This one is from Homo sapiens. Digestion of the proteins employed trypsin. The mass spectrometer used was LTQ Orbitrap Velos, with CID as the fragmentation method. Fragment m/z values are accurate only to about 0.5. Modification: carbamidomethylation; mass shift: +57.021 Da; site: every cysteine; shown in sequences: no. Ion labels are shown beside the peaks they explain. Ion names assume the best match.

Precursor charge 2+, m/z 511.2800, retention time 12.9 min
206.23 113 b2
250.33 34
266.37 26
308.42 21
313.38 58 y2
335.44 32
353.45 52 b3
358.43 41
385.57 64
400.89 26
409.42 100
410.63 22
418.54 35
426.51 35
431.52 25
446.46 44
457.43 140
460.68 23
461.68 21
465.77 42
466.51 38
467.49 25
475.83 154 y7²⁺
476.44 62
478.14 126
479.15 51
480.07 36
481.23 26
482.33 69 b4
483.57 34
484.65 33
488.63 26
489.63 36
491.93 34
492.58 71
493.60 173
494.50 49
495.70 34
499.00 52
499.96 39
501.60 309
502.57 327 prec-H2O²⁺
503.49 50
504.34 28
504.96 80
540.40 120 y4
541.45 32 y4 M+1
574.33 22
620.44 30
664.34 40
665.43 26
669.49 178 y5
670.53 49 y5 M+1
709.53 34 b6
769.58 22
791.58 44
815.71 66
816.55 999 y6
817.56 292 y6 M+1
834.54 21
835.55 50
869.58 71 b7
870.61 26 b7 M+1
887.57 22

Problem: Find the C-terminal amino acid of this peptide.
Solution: Lysine (K).

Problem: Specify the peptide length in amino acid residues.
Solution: The peptide has 8 residues.

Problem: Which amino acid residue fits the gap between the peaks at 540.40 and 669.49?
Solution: The residue mass of glutamate (E) is 129.04, which matches the gap of 129.09.

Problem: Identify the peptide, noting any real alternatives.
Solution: AK[Label:13C(6)]FENLCK[Label:13C(6)]
Estimated confidence: firm
Next best: none

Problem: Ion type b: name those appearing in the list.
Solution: b2, b3, b4, b6 and b7.

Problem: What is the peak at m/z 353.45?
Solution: The peak at m/z 353.45 is the ion b3, which here means the first 3 residues (AKF), charge 1+.

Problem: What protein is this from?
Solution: Heat shock protein HSP 90-beta (HSP90AB1, P08238), residues 558 to 565; it is shared, with other genes numbering 1.

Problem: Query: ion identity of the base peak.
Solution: The peak at m/z 816.55 is y6: the last 6 residues (FENLCK), charge 1+.